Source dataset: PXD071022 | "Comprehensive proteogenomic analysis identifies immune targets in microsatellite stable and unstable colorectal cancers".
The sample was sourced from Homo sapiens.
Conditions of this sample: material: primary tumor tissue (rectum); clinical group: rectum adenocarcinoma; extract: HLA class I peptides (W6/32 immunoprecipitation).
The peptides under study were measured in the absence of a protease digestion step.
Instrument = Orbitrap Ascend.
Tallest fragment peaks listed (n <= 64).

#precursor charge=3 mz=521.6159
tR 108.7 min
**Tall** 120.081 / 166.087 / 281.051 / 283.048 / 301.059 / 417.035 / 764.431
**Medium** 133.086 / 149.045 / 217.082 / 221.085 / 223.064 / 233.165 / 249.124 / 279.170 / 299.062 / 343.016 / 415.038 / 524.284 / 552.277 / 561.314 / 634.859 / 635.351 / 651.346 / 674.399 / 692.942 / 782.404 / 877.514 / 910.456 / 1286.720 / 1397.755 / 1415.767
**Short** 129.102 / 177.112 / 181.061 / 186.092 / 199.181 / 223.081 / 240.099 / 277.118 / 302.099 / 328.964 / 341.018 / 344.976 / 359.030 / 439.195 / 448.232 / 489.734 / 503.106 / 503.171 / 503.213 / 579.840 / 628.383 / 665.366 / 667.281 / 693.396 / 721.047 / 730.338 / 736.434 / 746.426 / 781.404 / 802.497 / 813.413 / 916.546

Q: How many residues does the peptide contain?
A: Residue count: 12.

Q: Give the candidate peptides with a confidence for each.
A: {"FEQELNKILRSW": 0.99}

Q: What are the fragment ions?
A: {"120.081": "imm(F)", "249.124": "a2", "277.118": "b2", "448.232": "y3", "561.314": "y4", "579.840": "y9^2+", "634.859": "y10-H2O^2+", "635.351": "y10-NH3^2+", "674.399": "y5", "802.497": "y6", "916.546": "y7", "1286.720": "y10", "1397.755": "y11-H2O", "1415.767": "y11"}

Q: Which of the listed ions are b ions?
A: b2.

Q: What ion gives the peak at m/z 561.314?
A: The peak at m/z 561.314 belongs to y4, i.e. the last 4 residues (LRSW), charge 1+.